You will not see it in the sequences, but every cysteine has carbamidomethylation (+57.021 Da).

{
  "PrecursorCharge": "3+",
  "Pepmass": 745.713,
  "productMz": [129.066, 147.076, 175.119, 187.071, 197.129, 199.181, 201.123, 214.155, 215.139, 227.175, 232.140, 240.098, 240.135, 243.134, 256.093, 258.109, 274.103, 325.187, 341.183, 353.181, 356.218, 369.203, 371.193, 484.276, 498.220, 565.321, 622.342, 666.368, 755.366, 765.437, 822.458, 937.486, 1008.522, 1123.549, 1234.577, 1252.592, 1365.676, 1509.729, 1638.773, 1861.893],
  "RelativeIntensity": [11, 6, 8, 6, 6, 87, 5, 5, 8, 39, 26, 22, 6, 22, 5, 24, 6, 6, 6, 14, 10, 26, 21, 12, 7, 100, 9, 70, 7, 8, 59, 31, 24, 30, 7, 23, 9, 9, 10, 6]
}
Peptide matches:
1) IIEQLEGSLEDADGVTPVHGR, very strong, 99%
PTMs: none | Calculated monoisotopic mass: 2234.1179 Da | Protein: 26S proteasome non-ATPase regulatory subunit 13 (LOC118280467, A0A2H1VPB4) | Taxon: Spodoptera frugiperda | Precursor neutral mass: 2234.117 Da | Residues whose order the peaks leave open: G7-S8, P17-V18
Ion assignments:
y1+ 175.12
y2+ 232.14
y3+ 369.20
y5+ 565.32
y6+ 666.37
y7+ 765.44
y8+ 822.46
y9+ 937.49
y10+ 1008.52
y11+ 1123.55
y12+ 1252.59
y13+ 1365.68
y15+ 1509.73
y15++ 755.37
y16+ 1638.77
b2+ 227.18
b3+ 356.22
b4+ 484.28
y12-H2O+ 1234.58
y18-H2O+ 1861.89
a2+ 199.18
internal-EG 187.07
internal-PV 197.13
internal-SL 201.12
internal-IE-CO 215.14
internal-EQ-H2O 240.10
internal-IE 243.13
internal-EGS-H2O 256.09
internal-EQ 258.11
internal-EGS 274.10
internal-IEQ-H2O 353.18
internal-IEQ 371.19

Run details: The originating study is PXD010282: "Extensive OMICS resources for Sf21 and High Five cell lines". Species in the dataset: Spodoptera frugiperda and Trichoplusia ni. Sample details: strain: Sf21; material: cells; extract: tryptic peptides, high pH reversed-phase prefractionated; method: MaxQuant Andromeda peak list, HCD FTMS. Proteins were subjected to digestion with trypsin. Multiply charged fragments may be listed at their singly charged m/z, since the data were charge-deconvoluted.